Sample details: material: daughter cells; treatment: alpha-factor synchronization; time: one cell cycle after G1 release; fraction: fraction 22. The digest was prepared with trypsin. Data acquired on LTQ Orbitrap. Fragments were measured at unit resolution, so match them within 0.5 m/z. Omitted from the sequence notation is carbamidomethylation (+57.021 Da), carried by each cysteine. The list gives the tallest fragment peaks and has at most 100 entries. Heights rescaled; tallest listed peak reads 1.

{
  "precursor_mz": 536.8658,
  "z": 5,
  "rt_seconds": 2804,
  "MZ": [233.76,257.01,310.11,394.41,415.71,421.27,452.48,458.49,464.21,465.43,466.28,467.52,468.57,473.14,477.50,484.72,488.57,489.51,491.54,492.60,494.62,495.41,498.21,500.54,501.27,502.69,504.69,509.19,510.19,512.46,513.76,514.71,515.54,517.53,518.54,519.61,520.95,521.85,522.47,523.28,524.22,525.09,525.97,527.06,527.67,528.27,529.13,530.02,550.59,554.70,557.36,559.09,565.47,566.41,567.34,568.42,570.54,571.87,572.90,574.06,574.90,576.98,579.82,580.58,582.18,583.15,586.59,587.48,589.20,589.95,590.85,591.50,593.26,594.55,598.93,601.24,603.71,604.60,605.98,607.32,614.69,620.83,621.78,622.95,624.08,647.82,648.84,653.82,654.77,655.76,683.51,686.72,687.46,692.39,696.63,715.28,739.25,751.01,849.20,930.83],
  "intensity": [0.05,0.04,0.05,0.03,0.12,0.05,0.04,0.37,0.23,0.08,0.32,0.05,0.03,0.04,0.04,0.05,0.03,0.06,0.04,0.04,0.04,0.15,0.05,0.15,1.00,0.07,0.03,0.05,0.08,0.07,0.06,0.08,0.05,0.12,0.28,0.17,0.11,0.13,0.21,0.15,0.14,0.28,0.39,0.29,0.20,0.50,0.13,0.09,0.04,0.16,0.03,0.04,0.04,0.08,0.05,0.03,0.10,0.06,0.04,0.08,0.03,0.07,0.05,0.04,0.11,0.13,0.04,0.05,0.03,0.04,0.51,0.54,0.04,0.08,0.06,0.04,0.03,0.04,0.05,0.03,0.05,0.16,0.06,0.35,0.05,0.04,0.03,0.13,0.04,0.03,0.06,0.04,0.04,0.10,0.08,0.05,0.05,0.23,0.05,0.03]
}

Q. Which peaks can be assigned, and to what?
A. 466.28 y(4), 594.55 y(5) +Q, 590.85 y(10)(2+), 510.19 b(8)(2+), 622.95 b(10)(2+) +PQ, 458.49 b(11)(3+) +Q, 751.01 b(12)(2+) +Q, 501.27 b(12)(3+), 620.83 b(15)(3+) +PVY, 653.82 b(16)(3+) +V, 696.63 b(17)(3+) +Q

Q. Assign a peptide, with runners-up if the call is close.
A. HHQNMHYAPQQQPVYVQQPPPR
Confidence: 0.90